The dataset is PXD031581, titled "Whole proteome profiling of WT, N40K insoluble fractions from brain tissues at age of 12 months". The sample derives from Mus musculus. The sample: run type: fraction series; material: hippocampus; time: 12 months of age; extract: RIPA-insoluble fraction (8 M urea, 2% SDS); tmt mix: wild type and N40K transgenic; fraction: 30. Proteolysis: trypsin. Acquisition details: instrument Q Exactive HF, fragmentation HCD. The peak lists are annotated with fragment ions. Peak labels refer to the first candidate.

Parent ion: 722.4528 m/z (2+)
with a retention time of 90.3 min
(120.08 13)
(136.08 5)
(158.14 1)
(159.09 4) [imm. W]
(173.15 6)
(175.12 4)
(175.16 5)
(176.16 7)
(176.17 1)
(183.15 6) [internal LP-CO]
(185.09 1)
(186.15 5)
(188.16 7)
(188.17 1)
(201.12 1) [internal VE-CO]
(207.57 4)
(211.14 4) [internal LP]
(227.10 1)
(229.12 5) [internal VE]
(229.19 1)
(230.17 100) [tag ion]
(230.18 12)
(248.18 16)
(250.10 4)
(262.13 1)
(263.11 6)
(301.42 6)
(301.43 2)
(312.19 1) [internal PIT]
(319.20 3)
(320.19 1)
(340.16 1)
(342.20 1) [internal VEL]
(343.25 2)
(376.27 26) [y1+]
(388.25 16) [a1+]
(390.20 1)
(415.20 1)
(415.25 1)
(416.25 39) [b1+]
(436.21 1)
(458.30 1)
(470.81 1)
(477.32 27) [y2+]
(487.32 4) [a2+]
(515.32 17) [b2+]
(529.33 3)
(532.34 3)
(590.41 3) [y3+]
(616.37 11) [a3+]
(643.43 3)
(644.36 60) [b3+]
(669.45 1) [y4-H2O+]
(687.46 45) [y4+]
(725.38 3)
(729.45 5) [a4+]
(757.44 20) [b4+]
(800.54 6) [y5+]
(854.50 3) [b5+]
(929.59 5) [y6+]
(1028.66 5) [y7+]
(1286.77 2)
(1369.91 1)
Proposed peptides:
#1 [+229.1629]-WVELPITK[+229.1629] | 99%
Elemental formula: C64[13C]8H116N12[15N]2O16 | Calculated mass: 1442.8903 Da | Mass error: +0.5 ppm | Intensity explained: 75% | Cleavages seen: 7 of 7 | Measured neutral mass: 1442.891 Da